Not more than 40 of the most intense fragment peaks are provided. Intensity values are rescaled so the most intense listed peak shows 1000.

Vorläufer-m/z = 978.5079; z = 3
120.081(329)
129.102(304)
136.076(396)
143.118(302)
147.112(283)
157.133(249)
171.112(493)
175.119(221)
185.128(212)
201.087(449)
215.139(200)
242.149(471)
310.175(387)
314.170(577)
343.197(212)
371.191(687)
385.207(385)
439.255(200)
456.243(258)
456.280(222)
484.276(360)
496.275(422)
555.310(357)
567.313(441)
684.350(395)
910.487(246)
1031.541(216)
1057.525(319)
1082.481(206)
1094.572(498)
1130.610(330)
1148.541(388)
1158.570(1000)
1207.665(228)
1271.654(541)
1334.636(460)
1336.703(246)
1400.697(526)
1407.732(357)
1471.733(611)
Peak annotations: Imm-F = 120.081; y1-H2O = 129.102; y1 = 147.112; a2 = 157.133; b2 = 185.128; b9 = 1031.541; y19-NH3²⁺ = 1057.525; b10 = 1130.610; y10 = 1148.541; y12 = 1334.636
Suggested sequence: ALFDEVKEVVVEQLSVNADEVKEESK (low, 60%)

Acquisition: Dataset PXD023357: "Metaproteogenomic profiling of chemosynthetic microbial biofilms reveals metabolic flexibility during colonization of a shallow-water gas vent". The proteins underwent trypsin digestion.